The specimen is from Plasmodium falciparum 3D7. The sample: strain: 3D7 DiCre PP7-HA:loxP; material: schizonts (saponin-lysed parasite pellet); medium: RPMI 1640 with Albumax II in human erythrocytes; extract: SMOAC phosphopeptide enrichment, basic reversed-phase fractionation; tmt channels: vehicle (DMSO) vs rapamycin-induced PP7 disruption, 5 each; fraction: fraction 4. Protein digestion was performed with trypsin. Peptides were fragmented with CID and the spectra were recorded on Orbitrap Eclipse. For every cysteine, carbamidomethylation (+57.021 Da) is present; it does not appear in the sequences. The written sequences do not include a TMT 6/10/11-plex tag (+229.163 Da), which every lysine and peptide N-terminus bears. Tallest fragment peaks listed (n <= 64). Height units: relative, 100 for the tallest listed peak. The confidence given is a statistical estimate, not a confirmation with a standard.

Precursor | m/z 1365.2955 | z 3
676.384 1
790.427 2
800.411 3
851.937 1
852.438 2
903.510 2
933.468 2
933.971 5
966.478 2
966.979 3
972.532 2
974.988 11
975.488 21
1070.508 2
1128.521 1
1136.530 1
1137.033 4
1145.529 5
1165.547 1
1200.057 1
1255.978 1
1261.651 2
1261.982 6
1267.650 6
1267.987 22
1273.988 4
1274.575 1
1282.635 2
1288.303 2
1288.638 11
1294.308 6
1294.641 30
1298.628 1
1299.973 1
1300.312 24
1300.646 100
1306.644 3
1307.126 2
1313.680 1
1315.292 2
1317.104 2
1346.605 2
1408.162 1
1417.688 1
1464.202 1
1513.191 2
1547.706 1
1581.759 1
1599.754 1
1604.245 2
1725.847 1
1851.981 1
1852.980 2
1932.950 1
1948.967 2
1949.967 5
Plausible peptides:
1. INNNDETDEAKYT(+79.97)PQGSTIS(+79.97)NIS(+79.97)INGNEK	40%
2. INNNDETDEAKYT(+79.97)PQGS(+79.97)TISNIS(+79.97)INGNEK	30%
3. INNNDETDEAKYT(+79.97)PQGST(+79.97)ISNIS(+79.97)INGNEK	15%
The site of the modification is ambiguous.
Protein match: Uncharacterized protein (PF3D7_1221900, Q8I5J4) | Residues: 457-485 | Taxon: Plasmodium falciparum
Annotated peaks, taking the likeliest candidate:
y4	676.384
y5	790.427
b5	800.411
b11^2	851.937
b11^2 isotope	852.438
y6	903.510
b12^2	933.468
b12^2 isotope	933.971
y7-H3PO4	972.532
b13-H3PO4^2	974.988
y16-H3PO4^2	975.488
y7	1070.508
b15^2	1136.530
b8	1145.529
b9	1274.575
b13-H3PO4	1948.967
y16-H3PO4	1949.967